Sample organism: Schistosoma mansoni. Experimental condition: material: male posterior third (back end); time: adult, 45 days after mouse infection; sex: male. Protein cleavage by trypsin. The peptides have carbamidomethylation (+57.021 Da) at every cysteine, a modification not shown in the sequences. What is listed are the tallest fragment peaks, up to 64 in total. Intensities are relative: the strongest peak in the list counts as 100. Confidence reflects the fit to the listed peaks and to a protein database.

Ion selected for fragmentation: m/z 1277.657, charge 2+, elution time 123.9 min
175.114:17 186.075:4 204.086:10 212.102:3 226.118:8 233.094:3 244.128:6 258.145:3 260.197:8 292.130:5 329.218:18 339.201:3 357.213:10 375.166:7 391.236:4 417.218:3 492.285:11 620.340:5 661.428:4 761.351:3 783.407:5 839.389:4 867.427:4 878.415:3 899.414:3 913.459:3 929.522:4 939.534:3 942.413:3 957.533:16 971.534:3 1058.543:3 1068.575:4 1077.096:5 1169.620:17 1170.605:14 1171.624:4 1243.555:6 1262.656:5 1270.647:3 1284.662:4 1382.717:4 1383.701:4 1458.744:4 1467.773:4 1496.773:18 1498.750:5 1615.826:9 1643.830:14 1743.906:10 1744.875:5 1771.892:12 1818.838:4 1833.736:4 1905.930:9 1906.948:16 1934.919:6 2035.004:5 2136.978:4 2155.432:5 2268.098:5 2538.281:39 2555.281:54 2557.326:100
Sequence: VSGIIETTRPDNVNFQYQTMIK (99%)
Calculated mass: 2553.2897 Da; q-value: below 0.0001; Protein: 26S proteasome non-ATPase regulatory subunit 6 (G4VGE8); Position in protein: 352-373; Protein's organism: Schistosoma mansoni; Measured neutral mass: 2553.299 Da
Identified fragments:
* 226.12 = b3-H2O
* 244.13 = b3
* 258.15 = int. SGI
* 260.20 = y2
* 329.22 = a4
* 339.20 = b4-H2O
* 357.21 = b4
* 391.24 = y3
* 492.29 = y4
* 620.34 = y5
* 783.41 = y6
* 939.53 = b9-H2O
* 957.53 = b9
* 1058.54 = y8
* 1169.62 = b11
* 1382.72 = b13
* 1496.77 = b14
* 1643.83 = b15
* 1743.91 = a16
* 1771.89 = b16